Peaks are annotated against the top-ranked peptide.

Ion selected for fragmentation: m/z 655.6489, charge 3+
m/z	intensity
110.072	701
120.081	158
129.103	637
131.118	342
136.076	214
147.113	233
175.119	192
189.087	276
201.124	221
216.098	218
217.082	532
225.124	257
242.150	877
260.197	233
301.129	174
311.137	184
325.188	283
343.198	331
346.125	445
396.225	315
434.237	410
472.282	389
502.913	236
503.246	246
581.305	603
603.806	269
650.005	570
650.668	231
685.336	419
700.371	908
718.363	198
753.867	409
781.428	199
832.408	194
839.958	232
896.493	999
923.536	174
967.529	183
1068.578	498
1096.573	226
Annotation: 175.119 (y1), 434.237 (y4), 581.305 (y5), 718.363 (y6), 832.408 (y7), 603.806 (y10++), 685.336 (y11++), 753.867 (y12++), 217.082 (b2), 346.125 (b3), 189.087 (a2), 110.072 (H immonium), 120.081 (F immonium), 136.076 (Y immonium)
Best candidate: SEELHYFVQNHFTSAR 99%
Modifications: none; Calculated monoisotopic mass: 1963.9177 Da; Mass error: +3.7 ppm; Share of listed intensity explained: 35%; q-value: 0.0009; Observed mass: 1963.925 Da; Termini: one end was not made by the enzyme

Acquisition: Organism of origin: Mus musculus. Sample conditions: genotype: wild type; health: healthy. Protein digestion was performed with trypsin. Tandem mass spectra were obtained on Q Exactive HF-X by means of HCD fragmentation.